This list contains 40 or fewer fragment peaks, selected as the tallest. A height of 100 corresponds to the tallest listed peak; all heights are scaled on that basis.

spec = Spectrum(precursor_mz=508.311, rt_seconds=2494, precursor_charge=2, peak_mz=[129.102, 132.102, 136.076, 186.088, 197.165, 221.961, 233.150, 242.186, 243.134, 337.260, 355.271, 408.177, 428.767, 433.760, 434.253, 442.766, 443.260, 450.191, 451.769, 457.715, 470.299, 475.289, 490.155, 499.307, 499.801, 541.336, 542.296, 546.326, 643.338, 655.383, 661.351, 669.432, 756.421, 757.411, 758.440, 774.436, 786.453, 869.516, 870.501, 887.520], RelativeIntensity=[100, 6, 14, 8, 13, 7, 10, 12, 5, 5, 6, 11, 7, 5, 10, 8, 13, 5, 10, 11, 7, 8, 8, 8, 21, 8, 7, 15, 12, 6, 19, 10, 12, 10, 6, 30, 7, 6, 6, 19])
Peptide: KLLDAKNTI (99%)
PTMs: none
Formula: C45H82N12O14
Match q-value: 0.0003
Protein: Tight junction-associated protein 1 (TJAP1, Q5JTD0)
Location: 150-158
Protein's organism: Homo sapiens
Order taken from the database: none
Annotation: 132.102 [y1], 233.150 [y2], 242.186 [b2], 337.260 [b3-18], 355.271 [b3], 433.760 [b8-18(2+)], 434.253 [b8-17(2+)], 442.766 [b8(2+)], 470.299 [b4], 475.289 [y4], 499.307 [precursor-18(2+)], 499.801 [precursor-17(2+)], 541.336 [b5], 546.326 [y5], 643.338 [y6-18], 661.351 [y6], 669.432 [b6], 756.421 [y7-18], 757.411 [y7-17], 774.436 [y7], 869.516 [y8-18], 870.501 [y8-17], 887.520 [y8]

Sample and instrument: Derived from Homo sapiens. The sample: extract: HLA-I bound peptides (immunoprecipitation). The peptides went into the measurement without being digested by a protease. Recorded with HCD fragmentation (instrument: Orbitrap Fusion Lumos).